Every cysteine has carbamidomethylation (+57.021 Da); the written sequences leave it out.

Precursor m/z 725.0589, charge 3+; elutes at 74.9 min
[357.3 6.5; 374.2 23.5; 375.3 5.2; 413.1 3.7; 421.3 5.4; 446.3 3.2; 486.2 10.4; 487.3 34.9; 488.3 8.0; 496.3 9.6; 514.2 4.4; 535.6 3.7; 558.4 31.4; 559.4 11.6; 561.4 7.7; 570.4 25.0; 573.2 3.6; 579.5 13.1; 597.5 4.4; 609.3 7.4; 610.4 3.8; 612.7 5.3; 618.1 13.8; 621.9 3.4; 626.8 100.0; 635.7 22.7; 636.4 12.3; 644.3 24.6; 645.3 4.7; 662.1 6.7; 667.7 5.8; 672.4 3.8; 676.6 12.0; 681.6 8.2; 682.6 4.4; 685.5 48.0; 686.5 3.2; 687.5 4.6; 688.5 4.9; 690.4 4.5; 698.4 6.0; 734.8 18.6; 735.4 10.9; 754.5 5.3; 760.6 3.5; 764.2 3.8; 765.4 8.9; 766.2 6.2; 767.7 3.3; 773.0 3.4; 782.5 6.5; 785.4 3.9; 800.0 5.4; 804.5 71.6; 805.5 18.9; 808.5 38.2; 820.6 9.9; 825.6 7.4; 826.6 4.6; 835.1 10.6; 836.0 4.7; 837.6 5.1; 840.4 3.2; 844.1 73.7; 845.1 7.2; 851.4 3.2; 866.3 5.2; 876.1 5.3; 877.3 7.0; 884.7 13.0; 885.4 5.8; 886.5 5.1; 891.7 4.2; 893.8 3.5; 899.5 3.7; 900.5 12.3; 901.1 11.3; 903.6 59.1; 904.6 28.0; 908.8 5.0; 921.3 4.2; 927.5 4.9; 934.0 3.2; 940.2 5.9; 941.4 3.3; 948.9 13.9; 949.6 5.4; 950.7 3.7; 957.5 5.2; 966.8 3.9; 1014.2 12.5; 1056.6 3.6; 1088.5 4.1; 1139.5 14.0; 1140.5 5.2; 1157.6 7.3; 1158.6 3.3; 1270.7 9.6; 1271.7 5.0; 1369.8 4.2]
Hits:
1. AASQQGTPWETLVVFAINLK | firm, 99%
Modified residues: none
Monoisotopic mass: 2172.1579 Da
Precursor mass error: -1.4 ppm
Bonds covered: 13 of 19
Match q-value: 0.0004
Measured neutral mass: 2172.155 Da
Order not fixed by the main ion series: A1-Q5, G6-T7, P8-W9
Fragment matches: 626.8 = b12-H2O++; 844.1 = b16++; 804.5 = y7+; 903.6 = y8+; 685.5 = b13++; 808.5 = b15++; 487.3 = y4+; 558.4 = y5+; 904.6 = y8+ isotope; 570.4 = b11-H2O++; 644.3 = b7+; 374.2 = y3+; 635.7 = b12++; 805.5 = y7+ isotope; 734.8 = b14++; 1139.5 = b11-H2O+; 579.5 = b11++; 1014.2 = b19++; 900.5 = b17++; 676.6 = b13-H2O++; 835.1 = b16-H2O++; 486.2 = b5+; 1270.7 = b12+; 765.4 = y13++; 488.3 = y4+ isotope; 1157.6 = b11+; 375.3 = y3+ isotope; 957.5 = b18++; 1271.7 = b12+ isotope; 927.5 = b9+; 688.5 = y6-NH3+; 645.3 = b7+ isotope; 1369.8 = b13+; 1056.6 = b10+; 1158.6 = b11+ isotope

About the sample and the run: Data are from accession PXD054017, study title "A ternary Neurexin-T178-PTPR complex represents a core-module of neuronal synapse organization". The study covers Mus musculus and Rattus norvegicus. Enzyme used for proteolysis: trypsin. Fragmentation by CID. Low-resolution MS/MS; allow 0.5 m/z on fragment masses.